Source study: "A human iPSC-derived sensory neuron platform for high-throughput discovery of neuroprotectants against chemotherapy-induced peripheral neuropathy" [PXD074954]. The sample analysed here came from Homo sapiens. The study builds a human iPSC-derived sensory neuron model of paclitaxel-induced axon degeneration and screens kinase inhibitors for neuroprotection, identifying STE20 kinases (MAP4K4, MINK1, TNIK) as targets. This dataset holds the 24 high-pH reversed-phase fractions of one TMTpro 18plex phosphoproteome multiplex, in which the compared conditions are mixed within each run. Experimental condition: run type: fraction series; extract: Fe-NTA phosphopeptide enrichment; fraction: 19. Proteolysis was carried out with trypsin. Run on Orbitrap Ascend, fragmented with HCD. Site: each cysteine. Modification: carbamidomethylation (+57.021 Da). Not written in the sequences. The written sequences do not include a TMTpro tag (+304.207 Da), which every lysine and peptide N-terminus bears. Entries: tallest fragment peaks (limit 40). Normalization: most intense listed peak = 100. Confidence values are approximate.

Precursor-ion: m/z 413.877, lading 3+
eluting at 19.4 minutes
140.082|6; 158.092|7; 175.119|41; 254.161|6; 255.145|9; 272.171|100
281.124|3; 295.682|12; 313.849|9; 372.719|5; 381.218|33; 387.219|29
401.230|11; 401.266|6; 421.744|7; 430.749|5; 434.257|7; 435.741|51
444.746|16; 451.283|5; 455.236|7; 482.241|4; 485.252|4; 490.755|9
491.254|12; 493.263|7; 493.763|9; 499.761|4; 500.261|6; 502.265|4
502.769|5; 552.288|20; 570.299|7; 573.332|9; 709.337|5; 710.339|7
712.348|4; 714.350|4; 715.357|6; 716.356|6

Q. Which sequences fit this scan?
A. ERPGGS[Phospho]PR (99%)

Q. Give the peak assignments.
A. {"175.119": "y1", "272.171": "y2", "434.257": "b1", "295.682": "b2 2+", "372.719": "b4 2+", "401.230": "b5 2+", "158.092": "y1-NH3", "254.161": "y2-H2O", "255.145": "y2-NH3", "455.236": "y5-H3PO4", "552.288": "y6-H3PO4", "573.332": "b2-NH3", "435.741": "b6-H3PO4 2+", "381.218": "parent-H3PO4 3+"}

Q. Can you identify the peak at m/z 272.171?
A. For m/z 272.171, the assignment is y2: the last 2 residues (PR), charge 1+.